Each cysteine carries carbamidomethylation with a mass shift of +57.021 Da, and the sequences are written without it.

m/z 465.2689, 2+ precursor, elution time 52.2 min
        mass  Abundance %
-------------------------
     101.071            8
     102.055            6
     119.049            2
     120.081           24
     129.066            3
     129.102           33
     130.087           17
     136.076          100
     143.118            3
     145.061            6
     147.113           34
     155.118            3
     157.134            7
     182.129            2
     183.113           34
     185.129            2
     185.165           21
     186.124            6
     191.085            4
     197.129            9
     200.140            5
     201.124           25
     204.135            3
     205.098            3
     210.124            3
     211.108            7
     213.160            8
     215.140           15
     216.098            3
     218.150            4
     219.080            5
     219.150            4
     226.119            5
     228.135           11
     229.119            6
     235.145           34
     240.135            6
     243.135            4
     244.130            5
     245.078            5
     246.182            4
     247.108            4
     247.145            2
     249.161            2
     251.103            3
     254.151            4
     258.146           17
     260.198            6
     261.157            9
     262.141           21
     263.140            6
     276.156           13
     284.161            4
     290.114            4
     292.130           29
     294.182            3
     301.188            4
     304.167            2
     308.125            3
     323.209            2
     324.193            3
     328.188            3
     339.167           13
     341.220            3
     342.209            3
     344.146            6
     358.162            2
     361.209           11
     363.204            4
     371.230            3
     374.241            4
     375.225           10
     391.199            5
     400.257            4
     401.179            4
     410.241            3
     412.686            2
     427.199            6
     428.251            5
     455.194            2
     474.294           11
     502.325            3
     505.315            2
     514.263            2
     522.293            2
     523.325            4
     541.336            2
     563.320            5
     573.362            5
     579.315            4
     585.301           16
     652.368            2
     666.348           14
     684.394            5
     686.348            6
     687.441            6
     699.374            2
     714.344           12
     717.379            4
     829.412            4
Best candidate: EVQVLVDK
Estimated probability: 90%
Modifications: none
Formula: C41H72N10O14
Theoretical neutral mass: 928.5229 Da
Error: +0.3 ppm
Explained intensity: 26%
Stretches of unproven order: E1-V2
Peak assignments: Q immonium at 101.071, a1 at 102.055, y1-H2O at 129.102, y1-NH3 at 130.087, y1 at 147.113, a2 at 201.124, b2-H2O at 211.108, b2 at 229.119, y2-H2O at 244.130, y2 at 262.141, int LVD at 328.188, b3-H2O at 339.167, int QVL at 341.220, y6-H2O^2 at 342.209, y3 at 361.209, y4 at 474.294, y5 at 573.362, y6-NH3 at 684.394

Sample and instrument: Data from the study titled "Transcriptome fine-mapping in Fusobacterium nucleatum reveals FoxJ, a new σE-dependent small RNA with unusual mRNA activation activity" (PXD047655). Organism of origin: Fusobacterium nucleatum subsp. nucleatum ATCC 23726. Protease for the digest: trypsin. Data were collected with HCD fragmentation on Orbitrap Fusion.